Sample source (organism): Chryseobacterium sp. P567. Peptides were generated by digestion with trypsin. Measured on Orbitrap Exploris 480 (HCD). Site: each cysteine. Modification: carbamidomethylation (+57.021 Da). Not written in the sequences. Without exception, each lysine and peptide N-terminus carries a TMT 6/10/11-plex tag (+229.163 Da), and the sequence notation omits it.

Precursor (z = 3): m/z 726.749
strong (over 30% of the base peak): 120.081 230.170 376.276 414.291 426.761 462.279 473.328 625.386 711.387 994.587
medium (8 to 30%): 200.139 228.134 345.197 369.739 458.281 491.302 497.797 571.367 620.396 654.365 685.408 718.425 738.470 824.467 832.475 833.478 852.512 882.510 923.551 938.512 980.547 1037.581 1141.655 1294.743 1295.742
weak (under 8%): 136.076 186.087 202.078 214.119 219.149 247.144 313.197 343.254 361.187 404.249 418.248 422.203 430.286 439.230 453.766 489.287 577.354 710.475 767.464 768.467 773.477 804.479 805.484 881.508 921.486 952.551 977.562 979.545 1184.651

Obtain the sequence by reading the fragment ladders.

The neutral mass is 2177.225 Da for the 3+ precursor at m/z 726.749.

y series (read from the C-terminus; start 19.018, water plus a proton):
y1 376.276: +357.258 = K(+229.16)
y2 491.302: +115.026 = D
y3 654.365: +163.063 = Y
y4 711.387: +57.022 = G
y5 824.467: +113.080 = L/I
y6 938.512: +114.045 = N
y7 1037.581: +99.069 = V
y8 1184.651: +147.070 = F
Difference between MH+ and the last y ion: 993.58 = residues not identified by this step

b-ion ladder, read starting at the N-terminus, from a single proton (1.007):
b1 343.254: +342.247 = L/I with the terminal +229.16
b2 414.291: +71.037 = A
b4 625.386: +211.095 = a gap, perhaps N + P
b5 738.470: +113.084 = L/I
b6 852.512: +114.042 = N
b7 923.551: +71.039 = A
b8 994.587: +71.036 = A
b9 1141.655: +147.068 = F

Putting the steps together: LA<211.095>LNAAFVNLGYDK. This is not a full sequence. Any L could be I.

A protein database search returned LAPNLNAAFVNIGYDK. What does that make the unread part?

211.095 Da is PN, whose residues add up to 211.096.
The whole peptide comes to 2177.225 Da, against 2177.225 measured.

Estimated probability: 0.99
Annotation:
* 120.081 = imm. F
* 136.076 = imm. Y
* 186.087 = int. NA
* 200.139 = int. NL-CO
* 214.119 = int. VN
* 219.149 = int. FV-CO
* 228.134 = int. NL
* 230.170 = whole tag
* 247.144 = int. FV
* 343.254 = b1
* 361.187 = int. FVN
* 376.276 = y1
* 414.291 = b2
* 439.230 = int. PNLN
* 491.302 = y2
* 625.386 = b4
* 654.365 = y3
* 710.475 = a5
* 711.387 = y4
* 738.470 = b5
* 824.467 = y5
* 852.512 = b6
* 921.486 = y6-NH3
* 923.551 = b7
* 938.512 = y6
* 977.562 = b8-NH3
* 994.587 = b8
* 1037.581 = y7
* 1141.655 = b9
* 1184.651 = y8